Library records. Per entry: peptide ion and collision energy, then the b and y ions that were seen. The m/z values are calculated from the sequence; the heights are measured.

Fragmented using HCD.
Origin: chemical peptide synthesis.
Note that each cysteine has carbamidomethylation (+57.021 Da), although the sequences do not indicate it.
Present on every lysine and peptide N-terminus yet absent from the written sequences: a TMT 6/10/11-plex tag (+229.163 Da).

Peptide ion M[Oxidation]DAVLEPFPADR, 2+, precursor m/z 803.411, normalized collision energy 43
175.12 100 y1
290.15 6 y2
361.18 2 y3
377.21 2 b1
458.24 27 y4
492.23 7 b2
563.27 9 b3
605.30 3 y5
662.34 10 b4
702.36 78 y6
775.42 4 b5
831.40 5 y7
904.46 5 b6
944.48 9 y8
1043.55 6 y9
1114.59 24 y10
1229.62 9 y11

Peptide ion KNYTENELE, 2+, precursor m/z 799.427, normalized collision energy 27
148.06 2 y1
261.14 4 y2
483.29 5 b4++
547.82 14 b5++
587.43 3 b1
604.84 17 b6++
669.36 100 b7++
701.47 2 b2
725.90 68 b8++
864.53 2 b3
965.58 1 b4
1094.62 3 b5
1208.67 2 b6
1337.71 2 b7

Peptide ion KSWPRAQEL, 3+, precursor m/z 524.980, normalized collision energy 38
132.10 33 y1
261.14 3 y2
294.22 27 b1++
337.73 35 b2++
389.20 2 y3
430.77 100 b3++
460.24 1 y4
479.30 7 b4++
557.35 7 b5++
587.43 3 b1
592.87 37 b6++
616.34 5 y5
656.90 10 b7++
674.46 4 b2
713.39 57 y6
721.42 10 b8++
860.54 4 b3
899.47 10 y7
986.51 21 y8

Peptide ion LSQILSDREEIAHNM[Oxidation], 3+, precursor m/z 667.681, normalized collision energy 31
166.05 25 y1
280.10 54 y2
343.25 5 b1
417.16 20 y3
430.29 2 b2
488.19 9 y4
508.23 7 y8++
558.34 11 b3
571.84 5 b8++
601.28 2 y5
636.36 12 b9++
671.43 11 b4
700.88 30 b10++
757.42 34 b11++
792.94 100 b12++
861.47 34 b13++
918.49 4 b14++
986.57 5 b7

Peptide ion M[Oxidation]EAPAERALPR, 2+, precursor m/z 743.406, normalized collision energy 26
175.12 29 y1
272.17 68 y2
377.21 17 b1
385.26 13 y3
456.29 26 y4
490.79 44 y9++
506.25 86 b2
551.28 4 b8++
555.31 13 y10++
577.29 31 b3
607.82 6 b9++
612.39 88 y5
656.35 33 b10++
874.42 61 b6
909.53 28 y8
980.56 100 y9
1030.52 12 b7
1101.56 7 b8
1214.64 30 b9
1311.69 14 b10

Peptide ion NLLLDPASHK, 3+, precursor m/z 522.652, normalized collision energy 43
257.17 57 y2++
300.69 31 y3++
336.21 15 y4++
344.21 49 b1
376.28 100 y1
384.73 19 y5++
442.25 2 y6++
457.30 88 b2
513.33 36 y2
570.38 73 b3
600.37 38 y3
671.40 16 y4
683.47 17 b4
768.46 12 y5
798.49 72 b5
883.48 2 y6
895.55 1 b6